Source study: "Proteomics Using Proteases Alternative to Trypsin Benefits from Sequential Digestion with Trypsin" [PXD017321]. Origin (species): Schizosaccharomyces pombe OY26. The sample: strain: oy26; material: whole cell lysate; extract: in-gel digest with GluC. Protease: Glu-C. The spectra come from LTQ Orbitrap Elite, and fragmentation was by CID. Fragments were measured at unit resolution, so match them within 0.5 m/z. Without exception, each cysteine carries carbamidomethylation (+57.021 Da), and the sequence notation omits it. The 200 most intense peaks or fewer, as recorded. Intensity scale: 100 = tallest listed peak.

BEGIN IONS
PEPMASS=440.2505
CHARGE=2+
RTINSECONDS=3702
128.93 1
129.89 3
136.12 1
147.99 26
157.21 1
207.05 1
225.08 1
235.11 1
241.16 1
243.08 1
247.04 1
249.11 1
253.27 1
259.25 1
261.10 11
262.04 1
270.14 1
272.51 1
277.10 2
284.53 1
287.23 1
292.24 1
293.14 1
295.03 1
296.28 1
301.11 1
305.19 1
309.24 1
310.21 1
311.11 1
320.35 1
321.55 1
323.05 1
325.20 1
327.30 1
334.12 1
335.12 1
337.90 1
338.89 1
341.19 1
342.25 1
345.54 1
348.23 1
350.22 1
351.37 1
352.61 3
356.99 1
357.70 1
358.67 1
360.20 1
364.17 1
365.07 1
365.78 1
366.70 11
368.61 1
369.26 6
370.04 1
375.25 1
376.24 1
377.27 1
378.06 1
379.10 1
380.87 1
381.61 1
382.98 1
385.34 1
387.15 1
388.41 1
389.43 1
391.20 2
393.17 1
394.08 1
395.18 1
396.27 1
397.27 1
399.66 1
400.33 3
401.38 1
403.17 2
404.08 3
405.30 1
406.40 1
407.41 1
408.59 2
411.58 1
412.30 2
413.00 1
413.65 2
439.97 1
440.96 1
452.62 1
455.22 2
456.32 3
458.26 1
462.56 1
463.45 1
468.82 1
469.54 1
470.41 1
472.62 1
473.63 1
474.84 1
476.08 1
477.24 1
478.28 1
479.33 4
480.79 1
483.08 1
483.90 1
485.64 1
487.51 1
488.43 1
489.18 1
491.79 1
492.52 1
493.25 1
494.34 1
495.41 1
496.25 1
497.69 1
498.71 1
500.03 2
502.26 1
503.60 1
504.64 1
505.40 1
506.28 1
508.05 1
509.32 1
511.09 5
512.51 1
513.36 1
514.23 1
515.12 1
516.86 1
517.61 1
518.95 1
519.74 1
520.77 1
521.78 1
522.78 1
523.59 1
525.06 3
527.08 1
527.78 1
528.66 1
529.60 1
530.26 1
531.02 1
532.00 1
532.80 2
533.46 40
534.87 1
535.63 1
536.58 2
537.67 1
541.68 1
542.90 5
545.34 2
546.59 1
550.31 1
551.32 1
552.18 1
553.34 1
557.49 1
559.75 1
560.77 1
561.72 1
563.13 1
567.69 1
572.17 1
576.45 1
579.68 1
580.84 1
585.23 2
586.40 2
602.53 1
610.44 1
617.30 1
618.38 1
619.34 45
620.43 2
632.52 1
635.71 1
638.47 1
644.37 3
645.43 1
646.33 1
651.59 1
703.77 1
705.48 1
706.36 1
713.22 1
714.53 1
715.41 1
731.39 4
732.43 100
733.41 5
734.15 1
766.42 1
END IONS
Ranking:
- RIVSYIE	almost certain, 99%
Modified residues: none
Explained intensity: 49%
Bonds covered: 4 of 6
Species: Schizosaccharomyces pombe
Fragment annotation:
y1	147.99
y2	261.10
b6 2+	366.70
b3	369.26
b4	456.32
y4	511.09
b5	619.34
b5 isotope	620.43
b6	732.43
b6 isotope	733.41